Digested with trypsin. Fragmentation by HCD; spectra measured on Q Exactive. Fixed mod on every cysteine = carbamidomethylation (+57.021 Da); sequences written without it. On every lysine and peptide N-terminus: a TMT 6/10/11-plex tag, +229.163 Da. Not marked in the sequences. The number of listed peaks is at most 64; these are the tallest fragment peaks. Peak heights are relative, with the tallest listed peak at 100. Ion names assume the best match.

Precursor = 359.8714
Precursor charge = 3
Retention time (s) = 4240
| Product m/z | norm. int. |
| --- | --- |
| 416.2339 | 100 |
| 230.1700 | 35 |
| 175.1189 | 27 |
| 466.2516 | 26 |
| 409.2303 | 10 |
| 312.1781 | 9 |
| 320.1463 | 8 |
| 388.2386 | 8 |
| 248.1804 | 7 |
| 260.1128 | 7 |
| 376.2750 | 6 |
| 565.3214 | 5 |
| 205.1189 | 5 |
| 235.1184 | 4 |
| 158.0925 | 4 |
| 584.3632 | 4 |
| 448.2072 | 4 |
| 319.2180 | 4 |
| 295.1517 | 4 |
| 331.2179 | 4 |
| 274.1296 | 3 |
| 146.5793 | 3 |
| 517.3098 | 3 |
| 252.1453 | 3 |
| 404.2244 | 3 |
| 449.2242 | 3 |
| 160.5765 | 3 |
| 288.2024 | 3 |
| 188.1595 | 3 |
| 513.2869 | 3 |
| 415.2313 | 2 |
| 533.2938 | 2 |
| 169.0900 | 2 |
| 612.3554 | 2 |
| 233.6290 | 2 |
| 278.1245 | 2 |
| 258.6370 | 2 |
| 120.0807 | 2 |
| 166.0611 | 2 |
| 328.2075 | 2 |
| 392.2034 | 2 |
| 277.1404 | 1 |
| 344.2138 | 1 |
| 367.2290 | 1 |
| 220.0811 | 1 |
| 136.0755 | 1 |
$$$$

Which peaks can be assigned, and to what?
175.1189	y1
312.1781	y2
409.2303	y3
205.1189	y3^2+
466.2516	y4
233.6290	y4^2+
565.3214	y5
416.2339	b2
513.2869	b3
612.3554	b4
158.0925	y1-NH3
295.1517	y2-NH3
392.2034	y3-NH3
449.2242	y4-NH3
331.2179	a1
388.2386	a2
584.3632	a4
235.1184	int(PH)
230.1700	tag ion

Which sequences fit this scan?
EGPVGPHR, 0.99

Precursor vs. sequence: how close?
theoretical_mz=359.8716; error=-0.6 ppm.

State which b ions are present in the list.
b2, b3 and b4.